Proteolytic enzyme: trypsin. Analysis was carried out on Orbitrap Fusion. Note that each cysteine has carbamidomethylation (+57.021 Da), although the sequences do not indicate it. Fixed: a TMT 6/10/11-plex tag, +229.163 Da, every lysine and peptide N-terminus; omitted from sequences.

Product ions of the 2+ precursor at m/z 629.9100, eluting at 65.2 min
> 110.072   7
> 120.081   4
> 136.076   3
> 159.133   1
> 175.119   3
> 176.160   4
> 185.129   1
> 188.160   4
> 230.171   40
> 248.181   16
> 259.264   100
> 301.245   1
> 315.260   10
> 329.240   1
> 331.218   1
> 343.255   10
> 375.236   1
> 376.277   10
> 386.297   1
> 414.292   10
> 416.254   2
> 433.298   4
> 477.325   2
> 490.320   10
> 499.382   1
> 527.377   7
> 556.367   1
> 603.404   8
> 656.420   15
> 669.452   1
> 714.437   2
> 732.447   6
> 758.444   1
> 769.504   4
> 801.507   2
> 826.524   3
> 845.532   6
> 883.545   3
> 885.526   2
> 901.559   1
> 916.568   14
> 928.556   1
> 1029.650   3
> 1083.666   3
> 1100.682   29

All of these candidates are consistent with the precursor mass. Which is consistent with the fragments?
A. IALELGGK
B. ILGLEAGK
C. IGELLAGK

The answer is IALELGGK, option A. Matched b and y fragment ions: 14 for A, 6 for B and 6 for C.

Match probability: 99%
Labelled peaks: 230.171 -> intact tag, 315.260 -> a1, 343.255 -> b1, 376.277 -> y1, 386.297 -> a2, 414.292 -> b2, 433.298 -> y2, 490.320 -> y3, 499.382 -> a3, 527.377 -> b3, 603.404 -> y4, 656.420 -> b4, 714.437 -> y5-H2O, 732.447 -> y5, 769.504 -> b5, 826.524 -> b6, 845.532 -> y6, 883.545 -> b7, 916.568 -> y7